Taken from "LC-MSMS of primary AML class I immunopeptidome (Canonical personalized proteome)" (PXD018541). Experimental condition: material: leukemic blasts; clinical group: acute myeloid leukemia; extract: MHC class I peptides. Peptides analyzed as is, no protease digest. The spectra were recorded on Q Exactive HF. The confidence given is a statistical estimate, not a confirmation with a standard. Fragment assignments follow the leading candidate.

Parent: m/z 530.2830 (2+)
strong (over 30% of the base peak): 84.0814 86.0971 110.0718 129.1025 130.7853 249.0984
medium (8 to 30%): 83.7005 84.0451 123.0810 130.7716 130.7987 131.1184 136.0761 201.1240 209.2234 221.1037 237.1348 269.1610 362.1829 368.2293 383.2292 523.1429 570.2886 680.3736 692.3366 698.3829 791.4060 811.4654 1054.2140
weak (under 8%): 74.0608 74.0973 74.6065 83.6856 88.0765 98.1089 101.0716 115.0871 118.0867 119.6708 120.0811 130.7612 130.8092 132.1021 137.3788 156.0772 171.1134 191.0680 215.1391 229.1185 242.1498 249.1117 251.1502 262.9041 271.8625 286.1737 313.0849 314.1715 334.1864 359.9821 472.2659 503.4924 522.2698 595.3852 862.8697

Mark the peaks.
132.1021 -> y1 +L, 269.1610 -> y2 +H, 368.2293 -> y3 +V, 570.2886 -> y5 +SD, 698.3829 -> y6 +K, 811.4654 -> y7 +I, 249.0984 -> b2 +(-17.03)-QH, 362.1829 -> b3 +I, 692.3366 -> b6 +KSD, 791.4060 -> b7 +V, 251.1502 -> y2-H2O, 680.3736 -> y6-H2O, 472.2659 -> b4-H2O, 84.0451 -> a1, 221.1037 -> a2, 334.1864 -> a3, 237.1348 -> internal-VH, 84.0814 -> immonium K-NH3, 86.0971 -> immonium L/I, 101.0716 -> immonium Q, 110.0718 -> immonium H

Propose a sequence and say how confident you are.
1. (-17.03)-QHIKSDVHL, probability 99%

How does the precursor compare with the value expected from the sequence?
That is an error of +0.5 ppm, since the calculated m/z is 530.2827.

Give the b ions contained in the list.
b2, b3, b6 and b7.

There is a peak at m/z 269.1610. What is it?
The ion y2 gives the peak at m/z 269.1610; it corresponds to the last 2 residues (HL), charge 1+.